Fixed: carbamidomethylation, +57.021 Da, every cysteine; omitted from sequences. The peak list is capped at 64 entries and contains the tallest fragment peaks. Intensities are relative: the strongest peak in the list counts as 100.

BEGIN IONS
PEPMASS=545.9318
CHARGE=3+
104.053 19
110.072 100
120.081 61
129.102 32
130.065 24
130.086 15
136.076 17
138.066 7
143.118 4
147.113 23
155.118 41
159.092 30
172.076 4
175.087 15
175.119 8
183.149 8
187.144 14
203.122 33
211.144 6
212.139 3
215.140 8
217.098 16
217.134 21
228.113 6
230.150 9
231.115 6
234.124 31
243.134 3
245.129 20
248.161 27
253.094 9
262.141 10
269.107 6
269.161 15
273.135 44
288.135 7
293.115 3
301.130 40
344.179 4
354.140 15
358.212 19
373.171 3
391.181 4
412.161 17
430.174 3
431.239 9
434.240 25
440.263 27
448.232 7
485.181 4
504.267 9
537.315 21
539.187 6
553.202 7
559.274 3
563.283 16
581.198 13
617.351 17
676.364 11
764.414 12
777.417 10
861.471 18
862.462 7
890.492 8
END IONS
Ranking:
#1 NFTDHMLTIEWTK, 0.99
Modified residues: none
Share of listed intensity explained: 47%
Taxon: Neurospora crassa
Order not fixed by the main ion series: N1-M6
Fragment assignments: [(104.053, "immonium M"), (110.072, "immonium H"), (120.081, "immonium F"), (129.102, "y1-H2O"), (130.086, "y1-NH3"), (147.113, "y1"), (159.092, "immonium W"), (187.144, "internal-LT-CO"), (215.140, "internal-LT"), (230.150, "y2-H2O"), (234.124, "a2"), (243.134, "internal-IE"), (248.161, "y2"), (253.094, "internal-DH"), (269.107, "internal-HM"), (288.135, "internal-WT"), (344.179, "internal-TIE"), (354.140, "internal-TDH"), (434.240, "y3"), (485.181, "internal-TDHM"), (563.283, "y4"), (676.364, "y5"), (777.417, "y6"), (890.492, "y7")]

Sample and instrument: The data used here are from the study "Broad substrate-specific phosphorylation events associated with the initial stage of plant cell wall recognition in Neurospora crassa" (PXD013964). Sample origin: Neurospora crassa. Experimental condition: strain: FGSC 2489; genotype: wild type; medium: Vogel's salts, pre-grown on 2% sucrose; treatment: D-galacturonic acid + L-rhamnose; dose: 1 mM each; time: 2 minute. Digested with trypsin. Acquisition instrument: Q Exactive.